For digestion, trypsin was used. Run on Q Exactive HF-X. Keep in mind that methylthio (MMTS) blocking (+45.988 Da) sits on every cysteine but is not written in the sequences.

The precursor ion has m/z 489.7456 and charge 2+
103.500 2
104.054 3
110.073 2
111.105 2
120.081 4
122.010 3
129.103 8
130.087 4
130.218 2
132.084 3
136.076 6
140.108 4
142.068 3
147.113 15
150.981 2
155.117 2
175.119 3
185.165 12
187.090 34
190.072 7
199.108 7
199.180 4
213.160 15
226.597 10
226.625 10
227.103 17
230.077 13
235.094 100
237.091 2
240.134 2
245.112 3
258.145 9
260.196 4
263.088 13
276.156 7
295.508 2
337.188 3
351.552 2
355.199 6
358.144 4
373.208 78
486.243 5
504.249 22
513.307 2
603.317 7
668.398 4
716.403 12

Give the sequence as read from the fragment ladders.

The precursor's neutral mass is 977.477 Da, given m/z 489.7456 and charge 2+.

y series, read from the C-terminus, beginning at water plus a proton (19.018):
y1 147.113: +128.095 = K
y2 276.156: +129.043 = E
y3 373.208: +97.052 = P
y4 504.249: +131.041 = M
y5 603.317: +99.068 = V
y6 716.403: +113.086 = L/I
Delta (MH+ - last y): 262.08 = a gap that may be C(+45.99) + L/I, or D + F, or D + M(+15.99), or M + M (this step gives no order)

From these steps alone: (262.08 Da)LVMPEK. I and L are not distinguished.

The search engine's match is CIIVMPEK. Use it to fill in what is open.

262.08 Da is C(mmts)I, whose residues add up to 262.081.
The peptide's calculated mass is 977.475 Da.

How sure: 0.99
Marked peaks:
- 104.054: imm. M
- 122.010: a1
- 129.103: y1-H2O
- 130.087: y1-NH3
- 147.113: y1
- 185.165: int. IV-CO
- 199.108: int. PE-CO
- 213.160: int. IV
- 227.103: int. PE
- 235.094: a2
- 258.145: y2-H2O
- 263.088: b2
- 276.156: y2
- 355.199: y3-H2O
- 358.144: int. MPE
- 373.208: y3
- 486.243: y4-H2O
- 504.249: y4
- 603.317: y5
- 716.403: y6